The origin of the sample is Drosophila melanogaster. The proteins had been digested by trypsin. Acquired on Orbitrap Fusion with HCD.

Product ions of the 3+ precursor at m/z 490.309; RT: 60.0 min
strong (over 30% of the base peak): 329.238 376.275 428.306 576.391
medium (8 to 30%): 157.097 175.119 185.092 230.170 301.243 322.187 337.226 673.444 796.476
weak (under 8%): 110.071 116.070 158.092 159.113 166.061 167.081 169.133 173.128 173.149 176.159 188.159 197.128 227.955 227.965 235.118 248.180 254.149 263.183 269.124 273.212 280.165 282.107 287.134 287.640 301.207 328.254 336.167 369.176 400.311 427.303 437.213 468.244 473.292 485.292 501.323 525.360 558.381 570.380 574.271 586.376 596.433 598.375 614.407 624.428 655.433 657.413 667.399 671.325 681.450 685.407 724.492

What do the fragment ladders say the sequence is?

For the precursor at m/z 490.309 in charge state 3+, the neutral mass is 1467.905 Da.

From the C-terminus, the y series, with water plus one proton (19.018) as its origin:
y1 376.275: +357.257 = K(+229.16)
y3 576.391: +200.116 = a mass that would fit L/I + S, or T + V
y4 673.444: +97.053 = P
Spacing between the final y ion and MH+: 795.47 = unidentified residues

b-ion series, N-terminus onward, starting at 1.007 (a proton):
b1 329.238: +328.231 = V with the terminal +229.16
b2 428.306: +99.068 = V
b3 525.360: +97.054 = P
b4 624.428: +99.068 = V
b5 681.450: +57.022 = G
b6 796.476: +115.026 = D

The steps fix [TMT6plex]-VVPVGDP[200.116 Da]K[TMT6plex], where a mass stands for residues that they leave open.

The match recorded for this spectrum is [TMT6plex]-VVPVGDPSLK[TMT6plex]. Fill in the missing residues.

SL weighs 200.116, for the gap of 200.116.
Total: 1467.907 Da calculated, 1467.905 Da from the precursor.

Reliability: 0.99
Identified fragments:
376.28 → y1
576.39 → y3
673.44 → y4
337.23 → y4++
329.24 → b1
428.31 → b2
525.36 → b3
624.43 → b4
681.45 → b5
796.48 → b6
558.38 → y3-H2O
655.43 → y4-H2O
301.24 → a1
400.31 → a2
596.43 → a4
157.10 → internal VG
167.08 → internal PS-H2O
169.13 → internal VP-CO
185.09 → internal PS
197.13 → internal VP
254.15 → internal PVG
369.18 → internal PVGD
230.17 → tag ion